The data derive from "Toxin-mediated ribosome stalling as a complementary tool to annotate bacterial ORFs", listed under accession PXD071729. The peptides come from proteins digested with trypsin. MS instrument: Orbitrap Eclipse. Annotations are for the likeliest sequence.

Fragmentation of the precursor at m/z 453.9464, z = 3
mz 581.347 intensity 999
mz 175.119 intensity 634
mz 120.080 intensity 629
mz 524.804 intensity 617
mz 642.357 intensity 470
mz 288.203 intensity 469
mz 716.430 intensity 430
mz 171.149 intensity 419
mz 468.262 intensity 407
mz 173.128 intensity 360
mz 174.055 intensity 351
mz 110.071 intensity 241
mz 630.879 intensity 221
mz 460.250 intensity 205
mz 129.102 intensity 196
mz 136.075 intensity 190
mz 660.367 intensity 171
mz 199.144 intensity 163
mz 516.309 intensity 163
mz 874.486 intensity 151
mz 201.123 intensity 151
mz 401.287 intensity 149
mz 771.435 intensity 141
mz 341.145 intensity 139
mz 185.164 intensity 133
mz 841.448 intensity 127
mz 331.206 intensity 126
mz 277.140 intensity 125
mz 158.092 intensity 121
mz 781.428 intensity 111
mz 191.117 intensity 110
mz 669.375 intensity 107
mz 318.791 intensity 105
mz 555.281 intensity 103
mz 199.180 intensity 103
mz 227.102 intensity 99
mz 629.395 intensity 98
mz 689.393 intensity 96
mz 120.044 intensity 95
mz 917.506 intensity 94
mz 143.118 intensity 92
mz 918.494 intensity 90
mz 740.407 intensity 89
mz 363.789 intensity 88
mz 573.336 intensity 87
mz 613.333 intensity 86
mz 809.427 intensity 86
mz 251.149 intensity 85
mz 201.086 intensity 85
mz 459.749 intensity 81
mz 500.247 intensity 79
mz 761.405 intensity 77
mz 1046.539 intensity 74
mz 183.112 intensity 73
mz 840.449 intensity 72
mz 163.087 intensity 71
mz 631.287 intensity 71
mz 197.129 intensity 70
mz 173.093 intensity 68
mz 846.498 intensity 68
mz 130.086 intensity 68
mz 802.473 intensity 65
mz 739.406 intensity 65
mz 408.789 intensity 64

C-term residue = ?
Residue: arginine (R).

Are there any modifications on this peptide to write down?
No modifications to list.

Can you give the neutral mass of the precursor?
It is 1358.817 Da, since (m/z − 1.00728) × 3 gives that value.

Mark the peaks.
175.119	y1+
288.203	y2+
642.357	y6+
468.262	y8++
524.804	y9++
581.347	y10++
630.879	y11++
199.144	b2+
158.092	y1-NH3+
781.428	y7-NH3+
917.506	y8-H2O+
918.494	y8-NH3+
459.749	y8-NH3++
171.149	a2+
173.093	int AE-CO
201.086	int AE
251.149	int LH
110.071	imm. H

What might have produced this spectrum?
VVILHRPGAELR
Chance of being right: 99%
Probably co-isolated: SLESLGISLEGVR, 3+, precursor 453.92. Ions: b2+ 201.123, y3+ 331.206, y4+ 460.250, y5+ 573.336, y6+ 660.367